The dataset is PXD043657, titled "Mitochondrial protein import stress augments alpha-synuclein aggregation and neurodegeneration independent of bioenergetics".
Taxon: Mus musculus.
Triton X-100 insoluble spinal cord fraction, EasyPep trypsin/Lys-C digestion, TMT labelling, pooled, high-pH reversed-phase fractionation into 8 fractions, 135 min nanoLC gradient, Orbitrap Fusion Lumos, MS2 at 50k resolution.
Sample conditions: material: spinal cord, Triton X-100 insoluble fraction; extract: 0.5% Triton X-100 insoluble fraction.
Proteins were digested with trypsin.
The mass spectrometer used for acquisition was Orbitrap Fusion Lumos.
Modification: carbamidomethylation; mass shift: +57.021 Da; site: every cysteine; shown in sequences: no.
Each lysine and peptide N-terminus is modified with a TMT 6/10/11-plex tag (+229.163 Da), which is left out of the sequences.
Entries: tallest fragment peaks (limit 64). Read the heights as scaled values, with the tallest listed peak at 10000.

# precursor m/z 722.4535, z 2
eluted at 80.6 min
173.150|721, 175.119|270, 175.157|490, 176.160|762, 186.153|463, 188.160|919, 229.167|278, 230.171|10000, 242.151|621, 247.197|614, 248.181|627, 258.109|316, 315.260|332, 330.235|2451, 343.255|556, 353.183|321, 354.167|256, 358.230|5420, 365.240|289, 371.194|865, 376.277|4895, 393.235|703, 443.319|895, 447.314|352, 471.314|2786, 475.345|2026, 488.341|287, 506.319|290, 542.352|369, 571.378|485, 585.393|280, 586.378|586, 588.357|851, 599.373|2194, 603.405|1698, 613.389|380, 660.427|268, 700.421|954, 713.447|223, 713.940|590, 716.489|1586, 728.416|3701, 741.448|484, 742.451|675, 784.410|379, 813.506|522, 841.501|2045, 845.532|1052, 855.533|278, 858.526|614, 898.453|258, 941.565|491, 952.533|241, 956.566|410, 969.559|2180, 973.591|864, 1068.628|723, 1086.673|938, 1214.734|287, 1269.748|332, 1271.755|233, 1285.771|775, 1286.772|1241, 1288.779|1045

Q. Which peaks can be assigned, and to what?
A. 376.277: y1 | 475.345: y2 | 603.405: y3 | 716.489: y4 | 845.532: y5 | 973.591: y6 | 1086.673: y7 | 358.230: b1 | 471.314: b2 | 599.373: b3 | 728.416: b4 | 841.501: b5 | 969.559: b6 | 1068.628: b7 | 585.393: y3-18 | 586.378: y3-17 | 956.566: y6-17 | 952.533: b6-17 | 330.235: a1 | 443.319: a2 | 571.378: a3 | 700.421: a4 | 813.506: a5 | 941.565: a6 | 713.447: prec-18^2 | 713.940: prec-17^2 | 242.151: int. LQ | 258.109: int. QE | 353.183: int. LQE-18 | 371.194: int. LQE | 230.171: whole tag

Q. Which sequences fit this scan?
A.
* QLQELQVK [99%]

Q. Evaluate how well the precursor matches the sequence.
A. +4.3 ppm, based on a calculated m/z of 722.4504.

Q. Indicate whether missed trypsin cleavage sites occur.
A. Zero.

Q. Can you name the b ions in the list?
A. b1, b2, b3, b4, b5, b6 and b7.